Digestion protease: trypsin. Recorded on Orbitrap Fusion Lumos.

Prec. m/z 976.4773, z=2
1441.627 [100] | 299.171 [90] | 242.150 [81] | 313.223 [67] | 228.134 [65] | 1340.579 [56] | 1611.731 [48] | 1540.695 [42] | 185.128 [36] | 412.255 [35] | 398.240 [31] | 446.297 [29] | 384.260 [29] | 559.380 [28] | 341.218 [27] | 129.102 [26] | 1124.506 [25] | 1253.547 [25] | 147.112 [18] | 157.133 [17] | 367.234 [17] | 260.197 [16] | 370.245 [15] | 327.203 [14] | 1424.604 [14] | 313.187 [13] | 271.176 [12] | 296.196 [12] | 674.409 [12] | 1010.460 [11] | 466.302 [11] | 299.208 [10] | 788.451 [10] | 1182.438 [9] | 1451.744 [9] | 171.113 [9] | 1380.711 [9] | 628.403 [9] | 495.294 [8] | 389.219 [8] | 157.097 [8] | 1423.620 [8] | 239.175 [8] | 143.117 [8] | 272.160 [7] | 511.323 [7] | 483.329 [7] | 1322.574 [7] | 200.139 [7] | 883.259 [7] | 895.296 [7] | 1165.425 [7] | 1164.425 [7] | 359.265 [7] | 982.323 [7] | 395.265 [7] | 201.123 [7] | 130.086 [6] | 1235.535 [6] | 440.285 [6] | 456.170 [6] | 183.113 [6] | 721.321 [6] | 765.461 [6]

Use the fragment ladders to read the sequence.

Precursor at m/z 976.4773 and 2+, hence neutral mass 1950.940 Da.

y-ion series, C-terminus onward, starting at 19.018 (water plus a proton):
y1 147.112: +128.094 = K
y2 260.197: +113.085 = L/I
y3 359.265: +99.068 = V
y4 446.297: +87.032 = S
y5 559.380: +113.083 = L/I
y6 674.409: +115.029 = D
y7 788.451: +114.042 = N
y8 1010.460: +222.009 = C(+119.00)
y9 1124.506: +114.046 = N
y10 1253.547: +129.041 = E
y11 1340.579: +87.032 = S
y12 1441.627: +101.048 = T
y13 1540.695: +99.068 = V
y14 1611.731: +71.036 = A
Going from the last y ion to the whole peptide (MH+): 340.22 = a gap (residues unknown)

b series, N-terminal residue first, counted from a proton (1.007):
b2 185.128: +184.121 = tentatively A + L/I, order unknown
b3 242.150: +57.022 = G
b4 341.218: +99.068 = V
b5 412.255: +71.037 = A
b6 511.323: +99.068 = V

Sequence with mass gaps: [184.121]GVAVTSENC(cys)NDLSVLK. L is written for L/I.

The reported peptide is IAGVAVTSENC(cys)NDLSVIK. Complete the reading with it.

The gap of 184.121 is IA, calculated 184.121.
Its calculated mass is 1950.939 Da, and the precursor gives 1950.940.

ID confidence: highly likely
Peak annotations: y1 +K 147.112; y2 +I 260.197; y3 +V 359.265; y4 +S 446.297; y5 +L 559.380; y6 +D 674.409; y7 +N 788.451; y8 +C(cys) 1010.460; y9 +N 1124.506; y10 +E 1253.547; y11 +S 1340.579; y12 +T 1441.627; y12 2+ 721.321; y13 +V 1540.695; y14 +A 1611.731; b2 +IA 185.128; b3 +G 242.150; b4 +V 341.218; b5 +A 412.255; b6 +V 511.323; y1-H2O 129.102; y1-NH3 130.086; y10-H2O 1235.535; y11-H2O 1322.574; y12-H2O 1423.620; y12-NH3 1424.604; a2 157.133; a4 313.223; a5 384.260; a6 483.329; int. VA-CO 143.117; int. GV 157.097; int. VA 171.113; int. VT-H2O 183.113; int. VT 201.123; int. AGV 228.134; int. AVT 272.160; int. AGVA 299.171; int. GVAV 327.203